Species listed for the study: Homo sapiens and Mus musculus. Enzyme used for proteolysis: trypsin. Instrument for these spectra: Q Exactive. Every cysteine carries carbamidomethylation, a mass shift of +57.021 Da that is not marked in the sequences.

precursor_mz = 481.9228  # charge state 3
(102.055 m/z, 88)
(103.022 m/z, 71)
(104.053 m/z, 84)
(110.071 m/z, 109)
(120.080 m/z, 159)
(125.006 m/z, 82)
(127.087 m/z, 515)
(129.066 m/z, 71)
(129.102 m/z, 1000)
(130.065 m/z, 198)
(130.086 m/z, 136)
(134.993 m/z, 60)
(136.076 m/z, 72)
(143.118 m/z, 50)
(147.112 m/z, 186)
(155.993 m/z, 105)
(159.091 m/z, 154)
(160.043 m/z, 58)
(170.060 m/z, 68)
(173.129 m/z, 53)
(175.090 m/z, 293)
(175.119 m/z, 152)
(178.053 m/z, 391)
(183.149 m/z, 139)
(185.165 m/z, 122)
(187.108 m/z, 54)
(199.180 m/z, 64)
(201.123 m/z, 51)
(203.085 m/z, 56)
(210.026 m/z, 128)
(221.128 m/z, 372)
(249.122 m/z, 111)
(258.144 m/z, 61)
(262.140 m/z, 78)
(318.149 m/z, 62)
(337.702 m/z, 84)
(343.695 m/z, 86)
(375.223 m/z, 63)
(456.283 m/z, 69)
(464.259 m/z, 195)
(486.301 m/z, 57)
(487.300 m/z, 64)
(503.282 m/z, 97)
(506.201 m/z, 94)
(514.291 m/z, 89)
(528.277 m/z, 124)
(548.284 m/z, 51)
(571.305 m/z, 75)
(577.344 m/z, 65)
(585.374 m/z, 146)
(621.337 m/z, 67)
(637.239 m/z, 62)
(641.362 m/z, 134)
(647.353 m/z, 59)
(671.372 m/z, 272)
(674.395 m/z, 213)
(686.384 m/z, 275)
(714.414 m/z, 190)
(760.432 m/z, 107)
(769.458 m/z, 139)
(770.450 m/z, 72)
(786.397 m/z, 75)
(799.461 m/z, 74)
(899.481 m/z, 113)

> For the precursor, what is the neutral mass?
Neutral mass: 1442.747 Da; formula: (m/z − 1.00728) × 3.

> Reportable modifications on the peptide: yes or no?
No modifications to list.

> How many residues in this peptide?
Number of residues: 13.

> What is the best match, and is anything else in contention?
AMDVKLDPALQDK, 0.99

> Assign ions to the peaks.
immonium M at 104.05, y1-H2O at 129.10, y1-NH3 at 130.09, y1 at 147.11, a2 at 175.09, b2 at 203.09, y2 at 262.14, y4 at 503.28, y9++ at 514.29, y11++ at 621.34, y6 at 671.37, y7 at 786.40, y8 at 899.48

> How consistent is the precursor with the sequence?
Calculation gives m/z 481.9219, hence an error of +1.8 ppm.

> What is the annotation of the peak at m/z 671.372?
m/z 671.372 = y6; the last 6 residues (PALQDK), charge 1+.

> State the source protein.
Golgi apparatus protein 1 (GLG1, Q92896, Homo sapiens), residues 626 to 638 (other genes whose proteins hold it: 1).